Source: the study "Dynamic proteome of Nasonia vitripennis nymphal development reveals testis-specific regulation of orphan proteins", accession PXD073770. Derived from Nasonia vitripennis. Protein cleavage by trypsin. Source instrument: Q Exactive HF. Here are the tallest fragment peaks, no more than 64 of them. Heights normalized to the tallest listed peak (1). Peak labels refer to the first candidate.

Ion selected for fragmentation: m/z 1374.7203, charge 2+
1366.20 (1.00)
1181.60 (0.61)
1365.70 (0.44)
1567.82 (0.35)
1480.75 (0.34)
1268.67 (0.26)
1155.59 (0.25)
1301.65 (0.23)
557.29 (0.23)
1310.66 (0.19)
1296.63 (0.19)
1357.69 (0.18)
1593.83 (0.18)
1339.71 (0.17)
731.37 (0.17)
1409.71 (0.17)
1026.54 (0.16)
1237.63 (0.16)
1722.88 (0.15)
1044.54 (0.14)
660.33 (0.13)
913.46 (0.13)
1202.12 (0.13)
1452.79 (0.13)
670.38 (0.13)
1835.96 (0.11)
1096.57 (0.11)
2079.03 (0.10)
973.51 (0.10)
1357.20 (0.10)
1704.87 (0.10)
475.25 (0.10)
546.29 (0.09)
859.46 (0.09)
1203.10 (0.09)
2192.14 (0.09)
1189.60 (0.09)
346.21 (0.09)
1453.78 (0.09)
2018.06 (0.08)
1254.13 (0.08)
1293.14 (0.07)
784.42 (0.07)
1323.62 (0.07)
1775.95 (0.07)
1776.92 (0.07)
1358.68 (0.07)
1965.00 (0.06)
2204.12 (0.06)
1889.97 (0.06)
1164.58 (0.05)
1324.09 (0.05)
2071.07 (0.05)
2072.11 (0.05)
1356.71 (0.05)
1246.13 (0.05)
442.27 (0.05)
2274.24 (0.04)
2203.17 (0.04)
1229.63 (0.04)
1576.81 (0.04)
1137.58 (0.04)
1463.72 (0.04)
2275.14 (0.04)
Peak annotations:
346.21: y3
442.27: b4
475.25: y4
546.29: y5
557.29: b5
660.33: y6
670.38: b6
731.37: y7
784.42: b7
859.46: y8
913.46: b8
973.51: y9
1026.54: b9
1044.54: y10
1096.57: y20(2+)
1137.58: b21(2+)
1155.59: b10
1164.58: y11-17
1181.60: y11
1189.60: y22(2+)
1202.12: b22(2+)
1237.63: b23(2+)
1254.13: y23(2+)
1268.67: b11
1293.14: b24-17(2+)
1296.63: y12
1301.65: b24(2+)
1310.66: y24(2+)
1339.71: b12
1365.70: precursor-18(2+)
1366.20: precursor-17(2+)
1409.71: y13
1452.79: b13
1463.72: y14-17
1480.75: y14
1567.82: b14
1576.81: y15-17
1593.83: y15
1704.87: b15
1722.88: y16
1835.96: y17
1889.97: b17
1965.00: y18
2018.06: b18
2071.07: b19-18
2079.03: y19
2192.14: y20
Best candidate: KLEADINELEIALDHANKANAEAQK (90%)
Modified residues: none
Elemental formula: C117H194N34O42
Error: +6.2 ppm
Explained intensity: 87%
Precursor neutral mass: 2747.426 Da
Residues whose order the peaks leave open: none